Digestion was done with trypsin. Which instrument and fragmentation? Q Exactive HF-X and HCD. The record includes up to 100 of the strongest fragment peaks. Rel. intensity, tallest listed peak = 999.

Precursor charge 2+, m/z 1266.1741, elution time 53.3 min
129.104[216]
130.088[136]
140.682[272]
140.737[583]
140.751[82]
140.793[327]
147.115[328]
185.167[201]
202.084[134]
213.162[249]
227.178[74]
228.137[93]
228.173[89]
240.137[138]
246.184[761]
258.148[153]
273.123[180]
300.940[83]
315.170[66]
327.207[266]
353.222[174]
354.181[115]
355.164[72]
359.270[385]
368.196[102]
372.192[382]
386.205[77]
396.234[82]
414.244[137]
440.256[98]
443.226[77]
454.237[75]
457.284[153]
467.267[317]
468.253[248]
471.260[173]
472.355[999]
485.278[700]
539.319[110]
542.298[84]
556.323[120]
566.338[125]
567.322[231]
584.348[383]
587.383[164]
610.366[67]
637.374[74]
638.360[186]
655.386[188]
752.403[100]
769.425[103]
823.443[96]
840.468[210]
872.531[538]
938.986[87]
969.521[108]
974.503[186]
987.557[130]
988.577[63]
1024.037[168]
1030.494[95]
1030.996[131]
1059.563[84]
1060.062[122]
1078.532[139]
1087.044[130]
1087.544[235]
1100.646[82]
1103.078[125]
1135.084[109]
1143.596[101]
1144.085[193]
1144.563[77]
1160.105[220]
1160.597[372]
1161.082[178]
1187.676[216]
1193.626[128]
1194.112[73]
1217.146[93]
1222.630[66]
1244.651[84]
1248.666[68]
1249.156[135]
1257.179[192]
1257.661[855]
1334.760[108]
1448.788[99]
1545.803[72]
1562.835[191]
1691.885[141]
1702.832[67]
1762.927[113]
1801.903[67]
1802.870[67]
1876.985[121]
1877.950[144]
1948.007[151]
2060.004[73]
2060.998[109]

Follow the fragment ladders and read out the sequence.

The neutral mass calculated from the precursor m/z 1266.1741 and charge 2+ is 2530.334 Da.

y series, C-terminal residue first, counted from water plus a proton (19.018):
y1 147.115: +128.097 = K
y2 246.184: +99.069 = V
y3 359.270: +113.086 = L/I
y4 472.355: +113.085 = L/I
y5 587.383: +115.028 = D
y7 872.531: +285.148 = a gap that could be E + R, or V + W
y8 987.557: +115.026 = D
y9 1100.646: +113.089 = L/I
y10 1187.676: +87.030 = S
y11 1334.760: +147.084 = F
y12 1448.788: +114.028 = N
y13 1562.835: +114.047 = N
y14 1691.885: +129.050 = E
y15 1762.927: +71.042 = A
y17 1948.007: +185.080 = a gap that could be A + N, or G + Q
From the final y ion to the whole peptide (MH+): 583.33 = a gap of unknown composition

Starting from a proton (1.007), the b series reads from the N-terminus:
b2 213.162: +212.155 = a gap that could be L/I + V
b3 327.207: +114.045 = N
b4 414.244: +87.037 = S
b5 485.278: +71.034 = A
b6 584.348: +99.070 = V
b7 655.386: +71.038 = A
b8 769.425: +114.039 = N
b9 840.468: +71.043 = A
b10 969.521: +129.053 = E
b 2060.004: +1090.483 = a gap of unknown composition

Putting the steps together: [gap 212.155]NSAVANAENNFSLD[gap 285.148]DLLVK. This is not a full sequence. Leu and Ile weigh the same, so both are written L.

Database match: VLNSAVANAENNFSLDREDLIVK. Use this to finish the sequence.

212.155 = VL (calculated 212.152)
285.148 = RE (calculated 285.144)
The whole peptide comes to 2530.303 Da, against 2530.334 measured.

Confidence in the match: 99%
Peak labels: y1 (147.12) | y2 (246.18) | y3 (359.27) | y4 (472.36) | y5 (587.38) | y7 (872.53) | y8 (987.56) | y9 (1100.65) | y10 (1187.68) | y11 (1334.76) | y12 (1448.79) | y13 (1562.84) | y14 (1691.89) | y15 (1762.93) | y16²⁺ (938.99) | y17 (1948.01) | y17²⁺ (974.50) | y18²⁺ (1024.04) | y19²⁺ (1059.56) | y20²⁺ (1103.08) | y21²⁺ (1160.11) | b2 (213.16) | b3 (327.21) | b4 (414.24) | b5 (485.28) | b6 (584.35) | b7 (655.39) | b8 (769.43) | b9 (840.47) | b10 (969.52) | b19 (2060.00) | b19²⁺ (1030.49) | b20²⁺ (1087.04) | b21²⁺ (1143.60) | y1-H2O (129.10) | y1-NH3 (130.09) | y2-H2O (228.17) | y13-NH3 (1545.80) | b5-H2O (467.27) | b5-NH3 (468.25) | b6-H2O (566.34) | b6-NH3 (567.32) | b7-H2O (637.37) | b7-NH3 (638.36) | b8-NH3 (752.40) | b9-NH3 (823.44) | b20-NH3²⁺ (1078.53) | b21-NH3²⁺ (1135.08) | a2 (185.17) | a5 (457.28) | prec-H2O²⁺ (1257.18) | prec-NH3²⁺ (1257.66) | int NS (202.08) | int LI (227.18) | int LN (228.14) | int SAV-H2O (240.14) | int SAV (258.15) | int NSA (273.12) | int LNS (315.17) | int NSAV (372.19) | b19²⁺ M+1 (1031.00) | y19²⁺ M+1 (1060.06) | b20²⁺ M+1 (1087.54) | y21²⁺ M+1 (1160.60) | b19 M+1 (2061.00)